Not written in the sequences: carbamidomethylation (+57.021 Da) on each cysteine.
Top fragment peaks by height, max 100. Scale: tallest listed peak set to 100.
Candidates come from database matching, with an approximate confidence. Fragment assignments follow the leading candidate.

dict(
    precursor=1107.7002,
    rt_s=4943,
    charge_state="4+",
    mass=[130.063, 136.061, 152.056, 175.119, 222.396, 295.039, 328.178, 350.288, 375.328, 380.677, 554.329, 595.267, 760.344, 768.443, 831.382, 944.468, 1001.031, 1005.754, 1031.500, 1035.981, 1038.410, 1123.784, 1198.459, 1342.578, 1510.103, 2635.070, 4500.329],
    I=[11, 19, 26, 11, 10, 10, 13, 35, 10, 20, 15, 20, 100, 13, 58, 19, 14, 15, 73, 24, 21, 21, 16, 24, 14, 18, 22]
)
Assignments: no assignments
Proposed peptide: unassigned
Observed mass: 4426.772 Da

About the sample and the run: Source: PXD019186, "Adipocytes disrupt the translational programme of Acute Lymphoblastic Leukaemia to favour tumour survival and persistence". The biological source of the sample is Homo sapiens. Sample details: strain: Nalm-6; material: leukaemia cells isolated from co-culture; health: acute lymphoblastic leukaemia; medium: RPMI 1640 with 10% FBS; extract: phosphopeptides (TiO2 enrichment). For digestion, trypsin was used. Data were collected on Q Exactive.